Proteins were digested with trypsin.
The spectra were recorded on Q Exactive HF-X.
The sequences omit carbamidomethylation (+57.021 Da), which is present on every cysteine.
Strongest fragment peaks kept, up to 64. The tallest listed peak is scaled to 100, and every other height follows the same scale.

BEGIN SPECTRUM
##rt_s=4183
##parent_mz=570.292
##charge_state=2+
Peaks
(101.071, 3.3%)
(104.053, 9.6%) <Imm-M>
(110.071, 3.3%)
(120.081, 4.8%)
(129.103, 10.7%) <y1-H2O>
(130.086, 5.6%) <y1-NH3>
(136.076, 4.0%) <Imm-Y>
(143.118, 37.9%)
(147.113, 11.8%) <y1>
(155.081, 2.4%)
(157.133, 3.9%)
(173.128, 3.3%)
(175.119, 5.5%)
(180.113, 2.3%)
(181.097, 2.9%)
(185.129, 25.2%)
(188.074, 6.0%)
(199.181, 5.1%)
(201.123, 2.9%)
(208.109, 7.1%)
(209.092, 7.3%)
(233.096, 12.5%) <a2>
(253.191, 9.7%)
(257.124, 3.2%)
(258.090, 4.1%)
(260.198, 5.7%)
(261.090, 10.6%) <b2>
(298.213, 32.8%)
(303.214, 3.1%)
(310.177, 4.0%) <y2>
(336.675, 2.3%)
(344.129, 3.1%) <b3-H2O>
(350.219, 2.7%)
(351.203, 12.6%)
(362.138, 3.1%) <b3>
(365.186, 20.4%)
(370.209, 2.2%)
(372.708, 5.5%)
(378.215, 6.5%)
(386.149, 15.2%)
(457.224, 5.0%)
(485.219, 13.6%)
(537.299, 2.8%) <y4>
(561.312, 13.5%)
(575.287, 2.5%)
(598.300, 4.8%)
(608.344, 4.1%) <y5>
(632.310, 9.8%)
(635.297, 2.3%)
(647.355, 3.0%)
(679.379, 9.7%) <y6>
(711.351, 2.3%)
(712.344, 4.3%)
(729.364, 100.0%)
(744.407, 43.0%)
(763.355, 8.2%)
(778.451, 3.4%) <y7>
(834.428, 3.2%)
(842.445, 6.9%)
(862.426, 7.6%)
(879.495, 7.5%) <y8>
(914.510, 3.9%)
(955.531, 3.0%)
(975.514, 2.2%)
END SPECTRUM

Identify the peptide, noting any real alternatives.
METVAANLYK
Est. probability: 99%
Probably mixed in: LAIIPGGGGTQR/2 at m/z 570.33, with y1 175.119, b2 185.129, b3 298.213, y6 575.287, y7 632.310, y8 729.364, y9 842.445, y10 955.531